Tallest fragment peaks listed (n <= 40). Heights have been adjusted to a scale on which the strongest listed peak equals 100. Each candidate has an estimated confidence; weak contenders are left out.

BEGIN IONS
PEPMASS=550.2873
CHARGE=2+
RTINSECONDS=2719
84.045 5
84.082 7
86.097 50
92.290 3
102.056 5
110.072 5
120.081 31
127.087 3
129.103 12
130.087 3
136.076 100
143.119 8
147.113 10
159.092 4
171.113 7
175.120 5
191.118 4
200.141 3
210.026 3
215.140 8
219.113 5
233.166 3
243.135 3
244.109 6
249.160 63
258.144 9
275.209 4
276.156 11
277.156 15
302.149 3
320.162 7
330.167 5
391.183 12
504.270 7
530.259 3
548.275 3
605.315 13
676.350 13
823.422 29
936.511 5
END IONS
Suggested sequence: YLFATLDEK
How sure: 0.99
Formula: C52H78N10O16 | Calculated mass: 1098.5597 Da | Explained intensity: 87% | Cleavages seen: 8 of 8 | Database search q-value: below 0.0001
Explained peaks: {"y1": 147.11, "y2": 276.16, "y3": 391.18, "y4": 504.27, "y5": 605.32, "y6": 676.35, "y7": 823.42, "y8": 936.51, "b2": 277.16, "y1-H2O": 129.10, "y1-NH3": 130.09, "y2-H2O": 258.14, "y6-NH3++": 330.17, "a2": 249.16, "int FA-CO": 191.12, "int TL": 215.14, "int FA": 219.11, "int FAT-H2O": 302.15, "int FAT": 320.16, "E-H2O immonium": 84.05, "K-NH3 immonium": 84.08, "L/I immonium": 86.10, "E immonium": 102.06, "F immonium": 120.08, "Y immonium": 136.08}

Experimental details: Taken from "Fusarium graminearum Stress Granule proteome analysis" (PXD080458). Sample: Fusarium graminearum. The peptides come from proteins digested with trypsin. The measurements were made on Q Exactive.